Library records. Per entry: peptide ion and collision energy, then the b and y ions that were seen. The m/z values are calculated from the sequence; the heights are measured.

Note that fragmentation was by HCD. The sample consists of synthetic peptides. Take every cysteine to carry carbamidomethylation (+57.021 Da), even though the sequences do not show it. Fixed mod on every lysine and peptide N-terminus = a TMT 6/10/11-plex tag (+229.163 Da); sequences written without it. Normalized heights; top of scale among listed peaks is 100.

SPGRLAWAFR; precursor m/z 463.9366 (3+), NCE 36
175.119; 100.0 (y1)
314.192; 33.0 (b4^2)
317.202; 31.0 (b1)
322.187; 12.0 (y2)
370.734; 5.0 (b5^2)
393.224; 24.0 (y3)
406.253; 9.0 (b6^2)
471.276; 18.0 (b3)
499.293; 26.0 (b7^2)
534.811; 47.0 (b8^2)
537.304; 27.0 (y9^2)
579.304; 37.0 (y4)
608.345; 17.0 (b9^2)
650.341; 36.0 (y5)
763.425; 26.0 (y6)

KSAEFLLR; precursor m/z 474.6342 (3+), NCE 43
175.119; 83.0 (y1)
288.203; 9.0 (y2)
294.218; 4.0 (b1^2)
337.734; 10.0 (b2^2)
373.252; 23.0 (b3^2)
401.287; 6.0 (y3)
437.774; 100.0 (b4^2)
511.308; 22.0 (b5^2)
548.355; 18.0 (y4)
567.850; 3.0 (b6^2)
587.428; 2.0 (b1)
624.392; 2.0 (b7^2)
674.460; 2.0 (b2)
677.398; 4.0 (y5)
748.435; 5.0 (y6)
835.467; 13.0 (y7)
874.540; 9.0 (b4)
1021.608; 2.0 (b5)

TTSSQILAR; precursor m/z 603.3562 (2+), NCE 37
175.119; 64.0 (y1)
246.156; 9.0 (y2)
331.218; 14.0 (b1)
359.240; 6.0 (y3)
432.266; 8.0 (b2)
472.324; 5.0 (y4)
519.298; 14.0 (b3)
600.383; 4.0 (y5)
606.330; 22.0 (b4)
687.415; 8.0 (y6)
734.388; 100.0 (b5)
774.447; 14.0 (y7)
847.472; 53.0 (b6)
875.495; 27.0 (y8)
960.556; 18.0 (b7)
1031.593; 16.0 (b8)

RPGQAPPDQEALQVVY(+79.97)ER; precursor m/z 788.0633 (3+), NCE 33
175.119; 19.0 (y1)
334.706; 5.0 (b4^2)
370.224; 11.0 (b5^2)
386.271; 10.0 (b1)
418.751; 16.0 (b6^2)
524.790; 100.0 (b8^2)
547.191; 10.0 (y3)
588.820; 12.0 (b9^2)
646.260; 22.0 (y4)
653.341; 44.0 (b10^2)
688.860; 50.0 (b11^2)
739.441; 15.0 (b5)
745.328; 15.0 (y5)
745.402; 17.0 (b12^2)
763.848; 4.0 (y12^2)
809.431; 32.0 (b13^2)
812.374; 24.0 (y13^2)
858.965; 13.0 (b14^2)
873.387; 7.0 (y6)
986.471; 15.0 (y7)
1057.508; 9.0 (y8)
1314.609; 4.0 (y10)